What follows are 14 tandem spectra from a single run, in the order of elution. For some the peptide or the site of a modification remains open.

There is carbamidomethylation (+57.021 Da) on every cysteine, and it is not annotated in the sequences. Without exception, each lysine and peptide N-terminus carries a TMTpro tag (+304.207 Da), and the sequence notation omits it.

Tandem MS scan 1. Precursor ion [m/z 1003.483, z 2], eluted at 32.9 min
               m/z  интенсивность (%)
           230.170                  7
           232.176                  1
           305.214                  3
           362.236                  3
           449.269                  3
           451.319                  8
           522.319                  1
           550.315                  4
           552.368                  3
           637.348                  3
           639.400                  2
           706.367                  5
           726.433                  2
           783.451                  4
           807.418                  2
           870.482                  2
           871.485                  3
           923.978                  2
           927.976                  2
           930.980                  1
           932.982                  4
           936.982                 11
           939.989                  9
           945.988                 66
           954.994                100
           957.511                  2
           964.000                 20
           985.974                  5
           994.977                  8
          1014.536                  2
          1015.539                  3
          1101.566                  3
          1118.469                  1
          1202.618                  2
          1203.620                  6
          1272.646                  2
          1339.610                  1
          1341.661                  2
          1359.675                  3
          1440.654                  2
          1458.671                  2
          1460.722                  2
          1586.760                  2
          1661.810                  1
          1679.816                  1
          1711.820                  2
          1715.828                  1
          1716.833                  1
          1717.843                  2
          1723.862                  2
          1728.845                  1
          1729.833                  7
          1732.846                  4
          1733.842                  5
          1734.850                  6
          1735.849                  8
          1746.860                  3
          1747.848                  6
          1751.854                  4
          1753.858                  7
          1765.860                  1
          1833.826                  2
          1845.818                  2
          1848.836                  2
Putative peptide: GSTSS[+79.9663]TSGSSGSSTK
Conf.: fairly high, 95%
Next best: nothing close
Calculated monoisotopic mass: 2004.9498 Da
Intensity explained: 16%
Protein's organism: Homo sapiens
Matched peaks: intact tag = 305.214, b1 = 362.236, b2 = 449.269, y1 = 451.319, a3 = 522.319, b3 = 550.315, y2 = 552.368, b4 = 637.348, y3 = 639.400, b5-H3PO4 = 706.367, y4 = 726.433, y5 = 783.451, b6-H3PO4 = 807.418, y6 = 870.482, y7 = 957.511, parent-NH3²⁺ = 994.977, y8 = 1014.536, y9 = 1101.566, b9-H2O = 1118.469, y10 = 1202.618

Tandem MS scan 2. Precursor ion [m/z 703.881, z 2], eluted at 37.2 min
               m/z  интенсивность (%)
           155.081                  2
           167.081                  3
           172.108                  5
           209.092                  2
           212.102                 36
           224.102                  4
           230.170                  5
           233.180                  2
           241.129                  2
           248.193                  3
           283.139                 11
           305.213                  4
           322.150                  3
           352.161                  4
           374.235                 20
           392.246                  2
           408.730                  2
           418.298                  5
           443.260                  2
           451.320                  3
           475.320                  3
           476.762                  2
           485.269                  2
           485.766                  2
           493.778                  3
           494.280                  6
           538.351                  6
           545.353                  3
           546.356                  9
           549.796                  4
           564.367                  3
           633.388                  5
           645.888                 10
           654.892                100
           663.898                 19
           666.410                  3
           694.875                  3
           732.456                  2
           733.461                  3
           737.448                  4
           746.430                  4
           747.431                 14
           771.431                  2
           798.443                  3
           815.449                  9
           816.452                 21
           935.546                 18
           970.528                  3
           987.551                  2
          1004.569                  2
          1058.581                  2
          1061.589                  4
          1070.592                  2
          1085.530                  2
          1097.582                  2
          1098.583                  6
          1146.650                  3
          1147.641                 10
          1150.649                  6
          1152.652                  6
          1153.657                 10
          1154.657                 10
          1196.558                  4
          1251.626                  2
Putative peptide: S[+79.9663]PTAQSK
Conf.: high, 99%
Next best: nothing close
Calculated monoisotopic mass: 1405.7463 Da
Intensity explained: 31%
Protein's organism: Homo sapiens
Matched peaks: intact tag = 305.213, y1 = 451.320, y2 = 538.351, parent-H3PO4²⁺ = 654.892, y3 = 666.410, parent-H2O²⁺ = 694.875, y4 = 737.448, b5-H3PO4 = 771.431, y6 = 935.546

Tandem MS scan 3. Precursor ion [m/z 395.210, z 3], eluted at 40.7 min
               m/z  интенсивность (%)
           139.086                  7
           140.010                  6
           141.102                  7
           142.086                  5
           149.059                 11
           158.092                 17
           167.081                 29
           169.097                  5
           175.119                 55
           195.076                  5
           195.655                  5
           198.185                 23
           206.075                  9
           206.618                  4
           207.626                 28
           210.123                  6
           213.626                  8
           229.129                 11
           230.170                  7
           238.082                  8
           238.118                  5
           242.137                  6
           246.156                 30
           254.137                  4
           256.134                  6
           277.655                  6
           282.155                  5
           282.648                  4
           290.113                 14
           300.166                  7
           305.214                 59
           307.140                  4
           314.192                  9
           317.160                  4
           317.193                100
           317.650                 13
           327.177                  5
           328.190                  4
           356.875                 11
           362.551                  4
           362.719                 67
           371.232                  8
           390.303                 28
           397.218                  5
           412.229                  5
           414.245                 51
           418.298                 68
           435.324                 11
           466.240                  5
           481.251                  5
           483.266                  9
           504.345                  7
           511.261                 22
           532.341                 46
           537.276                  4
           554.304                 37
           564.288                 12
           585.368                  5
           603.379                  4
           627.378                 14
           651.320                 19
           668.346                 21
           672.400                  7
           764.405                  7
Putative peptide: LNAS[+79.9663]PAAR
Conf.: high, 99%
Next best: nothing close
Calculated monoisotopic mass: 1182.6083 Da
Intensity explained: 61%
Protein's organism: Homo sapiens
Matched peaks: internal PA-CO = 141.102, y1-NH3 = 158.092, internal PA = 169.097, y1 = 175.119, y4²⁺ = 207.626, y2-NH3 = 229.129, y5-H3PO4²⁺ = 242.137, y2 = 246.156, y6-H3PO4²⁺ = 277.655, y3-NH3 = 300.166, intact tag = 305.214, y3 = 317.193, parent-H3PO4³⁺ = 362.551, a1 = 390.303, y4-NH3 = 397.218, y4 = 414.245, b1 = 418.298, y5-H3PO4 = 483.266, a2 = 504.345, b2 = 532.341, y6-H3PO4 = 554.304, b3-H2O = 585.368, b3 = 603.379, y7-H3PO4 = 668.346, b4-H3PO4 = 672.400

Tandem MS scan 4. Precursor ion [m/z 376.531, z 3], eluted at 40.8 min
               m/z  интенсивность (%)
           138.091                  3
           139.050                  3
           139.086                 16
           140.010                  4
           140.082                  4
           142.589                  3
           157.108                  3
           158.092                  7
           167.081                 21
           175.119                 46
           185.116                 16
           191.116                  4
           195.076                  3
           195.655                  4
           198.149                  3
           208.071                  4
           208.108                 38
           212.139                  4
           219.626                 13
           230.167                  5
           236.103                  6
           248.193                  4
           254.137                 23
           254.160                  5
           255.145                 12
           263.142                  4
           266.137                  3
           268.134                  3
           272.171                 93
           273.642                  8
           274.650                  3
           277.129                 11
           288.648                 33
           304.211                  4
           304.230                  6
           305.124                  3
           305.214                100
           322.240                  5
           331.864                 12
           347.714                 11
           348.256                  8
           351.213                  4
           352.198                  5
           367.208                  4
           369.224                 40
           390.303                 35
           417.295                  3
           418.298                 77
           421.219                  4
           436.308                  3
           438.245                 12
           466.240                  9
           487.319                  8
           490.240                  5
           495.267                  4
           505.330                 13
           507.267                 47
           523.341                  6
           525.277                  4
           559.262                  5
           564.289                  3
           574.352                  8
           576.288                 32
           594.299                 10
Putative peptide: LSSS[+79.9663]PPR
Conf.: high, 98%
Next best: nothing close
Calculated monoisotopic mass: 1126.5708 Da
Intensity explained: 56%
Matched peaks: y1-H2O = 157.108, y1-NH3 = 158.092, y1 = 175.119, y3²⁺ = 185.116, y4-H3PO4²⁺ = 219.626, y2-H2O = 254.160, y2-NH3 = 255.145, y5-H3PO4²⁺ = 263.142, y2 = 272.171, intact tag = 305.214, y3-H2O = 351.213, y3-NH3 = 352.198, y3 = 369.224, a1 = 390.303, b1 = 418.298, y4-H3PO4 = 438.245, b2-H2O = 487.319, b2 = 505.330, y5-H3PO4 = 525.277, parent²⁺ = 564.289, b3-H2O = 574.352

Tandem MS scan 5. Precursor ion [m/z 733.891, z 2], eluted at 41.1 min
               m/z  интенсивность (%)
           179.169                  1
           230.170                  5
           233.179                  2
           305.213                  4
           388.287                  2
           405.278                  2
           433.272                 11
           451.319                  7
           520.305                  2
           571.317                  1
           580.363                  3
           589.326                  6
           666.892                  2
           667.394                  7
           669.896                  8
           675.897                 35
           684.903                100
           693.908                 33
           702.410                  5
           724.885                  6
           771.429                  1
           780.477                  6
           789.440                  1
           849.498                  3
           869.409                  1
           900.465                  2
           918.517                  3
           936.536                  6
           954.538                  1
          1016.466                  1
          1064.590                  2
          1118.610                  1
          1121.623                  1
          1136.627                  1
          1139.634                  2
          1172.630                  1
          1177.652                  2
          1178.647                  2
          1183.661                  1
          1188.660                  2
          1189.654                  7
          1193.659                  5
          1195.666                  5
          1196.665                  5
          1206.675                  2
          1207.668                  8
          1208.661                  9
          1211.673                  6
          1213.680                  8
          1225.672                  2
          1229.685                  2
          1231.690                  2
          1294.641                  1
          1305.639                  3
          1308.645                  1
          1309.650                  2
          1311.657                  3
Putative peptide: QSS[+79.9663]LSEK
Conf.: fairly high, 95%
Next best: nothing close
Calculated monoisotopic mass: 1465.7675 Da
Intensity explained: 48%
Protein's organism: Homo sapiens
Matched peaks: intact tag = 305.213, a1 = 405.278, b1 = 433.272, y1 = 451.319, b2 = 520.305, y2 = 580.363, b3-H3PO4 = 589.326, y3 = 667.394, parent-H3PO4²⁺ = 684.903, b4-H3PO4 = 702.410, parent-H2O²⁺ = 724.885, y4 = 780.477, b5-H3PO4 = 789.440, y5-H3PO4 = 849.498, b5-H2O = 869.409, y6-H3PO4 = 936.536, b6 = 1016.466

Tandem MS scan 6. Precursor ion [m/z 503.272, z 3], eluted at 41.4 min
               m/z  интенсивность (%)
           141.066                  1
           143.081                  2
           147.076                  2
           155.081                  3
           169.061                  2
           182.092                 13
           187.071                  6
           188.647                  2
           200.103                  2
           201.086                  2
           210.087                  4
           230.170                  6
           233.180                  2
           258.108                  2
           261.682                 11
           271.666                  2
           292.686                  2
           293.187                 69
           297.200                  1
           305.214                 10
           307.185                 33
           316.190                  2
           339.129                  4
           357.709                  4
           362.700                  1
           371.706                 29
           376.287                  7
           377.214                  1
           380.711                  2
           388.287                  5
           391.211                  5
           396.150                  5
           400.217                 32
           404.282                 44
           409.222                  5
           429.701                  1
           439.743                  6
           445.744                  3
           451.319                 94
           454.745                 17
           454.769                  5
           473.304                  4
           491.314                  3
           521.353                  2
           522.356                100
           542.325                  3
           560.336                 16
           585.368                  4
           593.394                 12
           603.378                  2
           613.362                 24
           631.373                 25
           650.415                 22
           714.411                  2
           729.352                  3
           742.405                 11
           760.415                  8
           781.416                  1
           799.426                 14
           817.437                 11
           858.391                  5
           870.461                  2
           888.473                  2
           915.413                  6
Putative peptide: VSS[+79.9663]AEGAAK
Conf.: fairly high, 95%
Next best: nothing close
Calculated monoisotopic mass: 1506.7940 Da
Intensity explained: 55%
Protein's organism: Homo sapiens
Matched peaks: internal AA = 143.081, internal EG-H2O = 169.061, internal EG = 187.071, internal GAA = 200.103, internal AE = 201.086, internal AEG = 258.108, y2²⁺ = 261.682, y3²⁺ = 297.200, intact tag = 305.214, a1 = 376.287, b1 = 404.282, y1 = 451.319, b2-H2O = 473.304, b2 = 491.314, y2 = 522.356, b3-H3PO4 = 560.336, y3 = 593.394, b4-H3PO4 = 631.373, y4 = 650.415, b4 = 729.352, b5-H3PO4 = 760.415, b6-H3PO4 = 817.437, b5 = 858.391, b7-H3PO4 = 888.473, b6 = 915.413

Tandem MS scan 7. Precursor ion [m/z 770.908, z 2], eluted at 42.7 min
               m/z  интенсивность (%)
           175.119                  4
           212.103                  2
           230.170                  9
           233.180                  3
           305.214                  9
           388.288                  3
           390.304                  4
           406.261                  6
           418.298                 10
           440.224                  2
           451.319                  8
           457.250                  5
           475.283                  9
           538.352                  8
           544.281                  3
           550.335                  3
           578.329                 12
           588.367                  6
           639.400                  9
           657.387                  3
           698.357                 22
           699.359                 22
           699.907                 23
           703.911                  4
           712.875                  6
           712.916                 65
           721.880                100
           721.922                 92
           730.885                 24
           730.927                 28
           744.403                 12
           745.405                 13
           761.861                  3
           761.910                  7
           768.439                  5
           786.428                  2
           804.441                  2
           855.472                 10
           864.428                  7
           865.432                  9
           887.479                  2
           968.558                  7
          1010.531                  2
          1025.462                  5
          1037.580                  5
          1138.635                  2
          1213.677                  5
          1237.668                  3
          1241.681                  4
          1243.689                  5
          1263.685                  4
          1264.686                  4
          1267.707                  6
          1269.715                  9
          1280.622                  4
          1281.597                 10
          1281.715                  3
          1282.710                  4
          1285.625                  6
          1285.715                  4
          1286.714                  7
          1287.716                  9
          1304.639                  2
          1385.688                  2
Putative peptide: TS[+79.9663]LSETSK
Conf.: high, 99%
Next best: nothing close
Calculated monoisotopic mass: 1539.8042 Da
Intensity explained: 25%
Protein's organism: Homo sapiens
Matched peaks: intact tag = 305.214, b1 = 406.261, y1 = 451.319, b2-H3PO4 = 475.283, y2 = 538.352, b3-H3PO4 = 588.367, y3 = 639.400, parent-H3PO4²⁺ = 721.922, y4 = 768.439, b5-H3PO4 = 804.441, y5 = 855.472, y6 = 968.558, y7-H3PO4 = 1037.580

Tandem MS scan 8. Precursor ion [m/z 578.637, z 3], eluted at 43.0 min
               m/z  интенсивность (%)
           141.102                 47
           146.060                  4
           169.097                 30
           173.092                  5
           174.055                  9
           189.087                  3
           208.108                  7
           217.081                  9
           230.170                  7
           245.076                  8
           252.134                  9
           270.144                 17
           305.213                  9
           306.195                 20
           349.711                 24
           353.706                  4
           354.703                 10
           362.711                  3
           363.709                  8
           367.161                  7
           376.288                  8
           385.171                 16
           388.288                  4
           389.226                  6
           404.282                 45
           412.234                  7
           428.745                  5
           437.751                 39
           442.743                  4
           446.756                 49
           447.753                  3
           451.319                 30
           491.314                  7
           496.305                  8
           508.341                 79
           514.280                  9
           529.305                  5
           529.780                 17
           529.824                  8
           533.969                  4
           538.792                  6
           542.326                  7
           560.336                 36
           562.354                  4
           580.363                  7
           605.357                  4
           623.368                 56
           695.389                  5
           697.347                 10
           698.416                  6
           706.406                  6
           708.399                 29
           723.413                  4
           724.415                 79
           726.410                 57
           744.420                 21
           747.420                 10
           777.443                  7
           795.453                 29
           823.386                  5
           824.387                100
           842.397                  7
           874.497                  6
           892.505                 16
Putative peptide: VSS[+79.9663]PSPATDGK
Conf.: high, 98%
Next best: nothing close
Calculated monoisotopic mass: 1732.8894 Da
Intensity explained: 71%
Protein's organism: Homo sapiens
Matched peaks: internal PA-CO = 141.102, internal PA = 169.097, internal AT = 173.092, internal TD-CO = 189.087, internal TD = 217.081, internal PAT-H2O = 252.134, internal PAT = 270.144, intact tag = 305.213, y4-H2O²⁺ = 353.706, y4²⁺ = 362.711, a1 = 376.288, internal PATD = 385.171, y5-H2O²⁺ = 389.226, b1 = 404.282, y6-H2O²⁺ = 437.751, y6²⁺ = 446.756, y1 = 451.319, b2 = 491.314, y2 = 508.341, b3-H3PO4 = 560.336, y3-H2O = 605.357, y3 = 623.368, y4-H2O = 706.406, y4 = 724.415, b5-H3PO4 = 744.420, y5-H2O = 777.443, y5 = 795.453, b5-H2O = 824.387, b5 = 842.397, y6-H2O = 874.497, y6 = 892.505

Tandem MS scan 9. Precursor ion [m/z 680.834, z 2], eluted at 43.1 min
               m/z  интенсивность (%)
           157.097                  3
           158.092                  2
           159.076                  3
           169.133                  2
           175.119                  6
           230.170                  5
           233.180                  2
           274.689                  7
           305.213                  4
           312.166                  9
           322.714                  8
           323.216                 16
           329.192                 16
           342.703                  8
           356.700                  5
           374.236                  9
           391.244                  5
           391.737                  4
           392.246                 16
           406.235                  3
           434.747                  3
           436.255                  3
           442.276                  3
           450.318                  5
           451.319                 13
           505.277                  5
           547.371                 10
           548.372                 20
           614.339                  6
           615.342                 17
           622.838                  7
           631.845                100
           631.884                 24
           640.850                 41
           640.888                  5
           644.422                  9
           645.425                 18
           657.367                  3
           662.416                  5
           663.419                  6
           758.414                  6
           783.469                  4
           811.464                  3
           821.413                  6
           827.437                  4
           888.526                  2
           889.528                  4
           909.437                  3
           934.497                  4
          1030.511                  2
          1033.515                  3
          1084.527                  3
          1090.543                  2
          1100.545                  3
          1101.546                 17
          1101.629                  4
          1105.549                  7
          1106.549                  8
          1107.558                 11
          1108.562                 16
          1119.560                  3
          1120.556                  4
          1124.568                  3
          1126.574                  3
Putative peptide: MS[+79.9663]TSQIPGR
Conf.: high, 99%
Next best: nothing close
Calculated monoisotopic mass: 1359.6542 Da
Intensity explained: 30%
Protein's organism: Homo sapiens
Matched peaks: y1-NH3 = 158.092, y1 = 175.119, intact tag = 305.213, y3-NH3 = 312.166, y3 = 329.192, b1 = 436.255, y4 = 442.276, b2-H3PO4 = 505.277, parent-H3PO4²⁺ = 631.845, y6 = 657.367, y7 = 758.414, b5-H3PO4 = 821.413, y8-H3PO4 = 827.437, b6-H3PO4 = 934.497

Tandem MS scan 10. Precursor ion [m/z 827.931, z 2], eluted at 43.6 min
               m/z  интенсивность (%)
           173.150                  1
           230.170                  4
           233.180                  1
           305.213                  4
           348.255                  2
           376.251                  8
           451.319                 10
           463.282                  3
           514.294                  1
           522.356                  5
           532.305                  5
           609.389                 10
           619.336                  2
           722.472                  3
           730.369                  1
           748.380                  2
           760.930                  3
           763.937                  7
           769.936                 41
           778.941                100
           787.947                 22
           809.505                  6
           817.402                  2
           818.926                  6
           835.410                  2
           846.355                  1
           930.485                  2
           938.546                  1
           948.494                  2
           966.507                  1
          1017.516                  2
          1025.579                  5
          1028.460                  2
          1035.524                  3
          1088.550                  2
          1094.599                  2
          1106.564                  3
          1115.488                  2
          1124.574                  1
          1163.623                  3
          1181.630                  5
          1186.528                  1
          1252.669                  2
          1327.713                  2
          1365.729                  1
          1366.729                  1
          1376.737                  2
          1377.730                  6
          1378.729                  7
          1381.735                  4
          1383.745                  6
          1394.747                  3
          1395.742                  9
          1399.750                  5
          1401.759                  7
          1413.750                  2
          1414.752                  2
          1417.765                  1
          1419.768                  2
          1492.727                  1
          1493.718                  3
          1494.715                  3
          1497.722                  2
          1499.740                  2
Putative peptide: ASS[+79.9663]SESLSAK
Conf.: high, 98%
Next best: nothing close
Calculated monoisotopic mass: 1653.8472 Da
Intensity explained: 54%
Protein's organism: Homo sapiens
Matched peaks: intact tag = 305.213, a1 = 348.255, b1 = 376.251, y1 = 451.319, b2 = 463.282, y2 = 522.356, b3-H3PO4 = 532.305, y3 = 609.389, b4-H3PO4 = 619.336, y4 = 722.472, b5-H3PO4 = 748.380, parent-H3PO4²⁺ = 778.941, y5 = 809.505, parent-H2O²⁺ = 818.926, b6-H3PO4 = 835.410, b5 = 846.355, y6 = 938.546, b7-H3PO4 = 948.494, y7 = 1025.579, b7-H2O = 1028.460, b8-H3PO4 = 1035.524, y8-H3PO4 = 1094.599, b9-H3PO4 = 1106.564, b8-H2O = 1115.488, y9-H3PO4 = 1181.630, b9-H2O = 1186.528

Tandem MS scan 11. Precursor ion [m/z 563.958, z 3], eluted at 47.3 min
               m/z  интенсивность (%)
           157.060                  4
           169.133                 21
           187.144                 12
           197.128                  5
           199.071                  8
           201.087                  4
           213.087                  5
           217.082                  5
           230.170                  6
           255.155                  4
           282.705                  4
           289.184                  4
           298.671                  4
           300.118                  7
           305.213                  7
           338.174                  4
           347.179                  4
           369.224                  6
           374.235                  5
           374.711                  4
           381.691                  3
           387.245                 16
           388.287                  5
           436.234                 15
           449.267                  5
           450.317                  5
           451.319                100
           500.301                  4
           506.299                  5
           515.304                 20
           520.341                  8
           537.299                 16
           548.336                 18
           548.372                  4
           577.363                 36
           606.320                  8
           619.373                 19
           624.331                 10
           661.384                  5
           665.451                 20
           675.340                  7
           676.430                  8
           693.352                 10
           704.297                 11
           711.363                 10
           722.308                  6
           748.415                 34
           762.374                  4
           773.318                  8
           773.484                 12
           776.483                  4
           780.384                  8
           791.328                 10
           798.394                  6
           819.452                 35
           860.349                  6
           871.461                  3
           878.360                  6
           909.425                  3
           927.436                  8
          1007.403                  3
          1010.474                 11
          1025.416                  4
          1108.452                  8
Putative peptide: S[+79.9663]YSSSETLK
Conf.: fairly high, 95%
Next best: nothing close
Calculated monoisotopic mass: 1688.8519 Da
Intensity explained: 35%
Matched peaks: y2²⁺ = 282.705, intact tag = 305.213, y1 = 451.319, b2-H3PO4 = 537.299, b3-H3PO4 = 624.331, y3 = 665.451, b3-H2O = 704.297, b4-H3PO4 = 711.363, b3 = 722.308, y4-H2O = 776.483, b4-H2O = 791.328, b5-H3PO4 = 798.394, b5-H2O = 878.360, b6-H3PO4 = 927.436, b6-H2O = 1007.403, b6 = 1025.416, b7-H2O = 1108.452

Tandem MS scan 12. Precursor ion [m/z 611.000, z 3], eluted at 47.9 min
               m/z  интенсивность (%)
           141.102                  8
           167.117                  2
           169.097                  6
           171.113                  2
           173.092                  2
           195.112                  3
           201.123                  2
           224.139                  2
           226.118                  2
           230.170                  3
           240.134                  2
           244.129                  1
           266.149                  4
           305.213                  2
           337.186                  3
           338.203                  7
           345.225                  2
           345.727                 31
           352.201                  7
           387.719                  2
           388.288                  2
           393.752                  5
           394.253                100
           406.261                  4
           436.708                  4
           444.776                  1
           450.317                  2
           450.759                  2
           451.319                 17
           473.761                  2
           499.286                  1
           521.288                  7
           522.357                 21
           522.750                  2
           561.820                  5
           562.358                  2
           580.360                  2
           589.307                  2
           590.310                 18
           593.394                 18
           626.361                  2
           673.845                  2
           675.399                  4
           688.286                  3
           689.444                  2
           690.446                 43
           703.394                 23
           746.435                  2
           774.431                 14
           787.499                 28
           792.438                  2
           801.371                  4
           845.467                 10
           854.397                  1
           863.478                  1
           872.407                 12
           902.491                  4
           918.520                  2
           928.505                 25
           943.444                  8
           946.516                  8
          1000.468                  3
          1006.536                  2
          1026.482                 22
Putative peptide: TDS[+79.9663]LAATPPAAK
Conf.: high, 99%
Next best: nothing close
Calculated monoisotopic mass: 1829.9785 Da
Intensity explained: 80%
Protein's organism: Homo sapiens
Matched peaks: internal PA-CO = 141.102, internal PP-CO = 167.117, internal PA = 169.097, internal AT = 173.092, internal PP = 195.112, internal AAT-H2O = 226.118, internal PAA = 240.134, internal AAT = 244.129, internal PPA = 266.149, intact tag = 305.213, internal PPAA = 337.186, y4²⁺ = 345.727, y5²⁺ = 394.253, b1 = 406.261, y6²⁺ = 444.776, y1 = 451.319, b2 = 521.288, y2 = 522.357, b3-H3PO4 = 590.310, y3 = 593.394, b3 = 688.286, y4 = 690.446, b4-H3PO4 = 703.394, b5-H3PO4 = 774.431, y5 = 787.499, b4 = 801.371, b6-H3PO4 = 845.467, b5-H2O = 854.397, b5 = 872.407, b6 = 943.444, b7-H3PO4 = 946.516, b7-H2O = 1026.482

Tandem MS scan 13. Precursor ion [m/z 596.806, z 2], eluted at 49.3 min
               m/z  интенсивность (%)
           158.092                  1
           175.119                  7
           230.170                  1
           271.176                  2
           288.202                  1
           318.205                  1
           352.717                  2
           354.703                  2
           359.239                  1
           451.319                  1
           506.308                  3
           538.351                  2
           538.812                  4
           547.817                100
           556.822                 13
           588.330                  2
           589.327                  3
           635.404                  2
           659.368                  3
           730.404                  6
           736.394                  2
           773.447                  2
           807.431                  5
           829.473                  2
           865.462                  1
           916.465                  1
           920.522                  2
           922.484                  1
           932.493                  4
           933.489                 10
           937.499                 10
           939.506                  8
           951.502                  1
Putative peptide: S[+79.9663]QSFALR
Conf.: medium, 65%
Next best: SQS[+79.9663]FALR (very low, 35%)
Protein's organism: Homo sapiens
Matched peaks under the best match: y1-NH3 = 158.092, y1 = 175.119, y2-NH3 = 271.176, y2 = 288.202, y3 = 359.239, y4 = 506.308, parent-H3PO4²⁺ = 547.817, b3-H3PO4 = 589.327, b4-H3PO4 = 736.394, b5-H3PO4 = 807.431, b6-H3PO4 = 920.522

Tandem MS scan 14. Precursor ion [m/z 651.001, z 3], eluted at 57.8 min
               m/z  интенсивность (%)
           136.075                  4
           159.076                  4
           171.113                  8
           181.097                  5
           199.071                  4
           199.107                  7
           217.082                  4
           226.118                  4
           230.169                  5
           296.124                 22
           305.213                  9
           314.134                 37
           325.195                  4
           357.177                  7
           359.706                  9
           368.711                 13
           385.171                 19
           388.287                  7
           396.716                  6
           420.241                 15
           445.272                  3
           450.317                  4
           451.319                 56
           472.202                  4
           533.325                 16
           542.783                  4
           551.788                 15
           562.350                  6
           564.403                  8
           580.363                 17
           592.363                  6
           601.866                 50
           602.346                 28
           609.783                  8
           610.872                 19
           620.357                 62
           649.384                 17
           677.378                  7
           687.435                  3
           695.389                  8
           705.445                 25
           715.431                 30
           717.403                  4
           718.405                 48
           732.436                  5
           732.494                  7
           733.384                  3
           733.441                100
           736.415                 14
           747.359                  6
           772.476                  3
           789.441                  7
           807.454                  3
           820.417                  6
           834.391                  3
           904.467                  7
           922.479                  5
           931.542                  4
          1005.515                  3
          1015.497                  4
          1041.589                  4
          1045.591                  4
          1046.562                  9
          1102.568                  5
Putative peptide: DLSIPTDASS[+79.9663]EK
Conf.: high, 99%
Next best: nothing close
Calculated monoisotopic mass: 1949.9844 Da
Intensity explained: 68%
Protein's organism: Homo sapiens
Matched peaks: internal AS = 159.076, internal PT-CO = 171.113, internal PT-H2O = 181.097, internal TD-H2O = 199.071, internal PT = 199.107, internal TD = 217.082, internal PTD-H2O = 296.124, intact tag = 305.213, internal PTD = 314.134, y3-H3PO4²⁺ = 325.195, y4-H3PO4²⁺ = 368.711, internal PTDA = 385.171, b1 = 420.241, y1 = 451.319, internal PTDAS = 472.202, b2 = 533.325, y2-H2O = 562.350, y2 = 580.363, a3 = 592.363, b3-H2O = 602.346, y8²⁺ = 609.783, b3 = 620.357, y3-H3PO4 = 649.384, a4 = 705.445, b4-H2O = 715.431, b4 = 733.441, y4-H3PO4 = 736.415, y3 = 747.359, y5-H3PO4 = 807.454, y4 = 834.391, y6-H3PO4 = 922.479, b6 = 931.542, b7 = 1046.562

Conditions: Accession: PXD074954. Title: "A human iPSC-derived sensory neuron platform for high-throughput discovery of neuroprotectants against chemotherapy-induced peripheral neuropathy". The sample comes from Homo sapiens. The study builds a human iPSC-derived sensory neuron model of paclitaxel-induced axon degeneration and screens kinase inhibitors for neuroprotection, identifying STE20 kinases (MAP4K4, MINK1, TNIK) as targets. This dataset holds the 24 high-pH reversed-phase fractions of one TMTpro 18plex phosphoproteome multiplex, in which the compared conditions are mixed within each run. Recorded for this sample: run type: fraction series; extract: Fe-NTA phosphopeptide enrichment; fraction: 6. Cleavage enzyme: trypsin. Which instrument and fragmentation? Orbitrap Ascend and HCD.